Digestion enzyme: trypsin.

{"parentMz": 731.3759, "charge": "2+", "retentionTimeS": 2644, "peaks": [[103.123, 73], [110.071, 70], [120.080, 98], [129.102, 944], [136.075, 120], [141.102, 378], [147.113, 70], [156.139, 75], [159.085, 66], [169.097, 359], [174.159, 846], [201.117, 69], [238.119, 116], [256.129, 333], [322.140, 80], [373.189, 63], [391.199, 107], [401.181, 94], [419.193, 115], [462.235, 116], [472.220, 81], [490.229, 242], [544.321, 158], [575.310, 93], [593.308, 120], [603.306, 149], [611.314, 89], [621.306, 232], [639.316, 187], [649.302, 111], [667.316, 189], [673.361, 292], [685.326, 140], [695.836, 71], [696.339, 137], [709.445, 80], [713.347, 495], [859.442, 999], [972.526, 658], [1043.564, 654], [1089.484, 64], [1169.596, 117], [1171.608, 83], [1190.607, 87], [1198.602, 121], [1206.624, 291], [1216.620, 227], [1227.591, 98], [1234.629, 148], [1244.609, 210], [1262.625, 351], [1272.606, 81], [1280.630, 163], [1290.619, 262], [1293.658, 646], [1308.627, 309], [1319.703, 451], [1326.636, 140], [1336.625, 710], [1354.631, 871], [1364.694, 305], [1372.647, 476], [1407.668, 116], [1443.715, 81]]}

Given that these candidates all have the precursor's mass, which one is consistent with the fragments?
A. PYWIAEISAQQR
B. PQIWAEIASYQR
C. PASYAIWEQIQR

Answer: C
b and y ions that find a matching peak: 1 for A, 1 for B and 12 for C.

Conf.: 99%
Peak annotations:
* 859.442 = y6
* 972.526 = y7
* 1043.564 = y8
* 1293.658 = y10
* 141.102 = a2
* 169.097 = b2
* 256.129 = b3
* 1364.694 = y11
* 673.361 = y5
* 1206.624 = y9
* 490.229 = b5
* 544.321 = y4
* 136.075 = imm. Y
* 238.119 = b3-H2O
* 462.235 = a5
* 419.193 = b4
* 391.199 = a4
* 401.181 = b4-H2O
* 472.220 = b5-H2O
* 322.140 = internal-ASY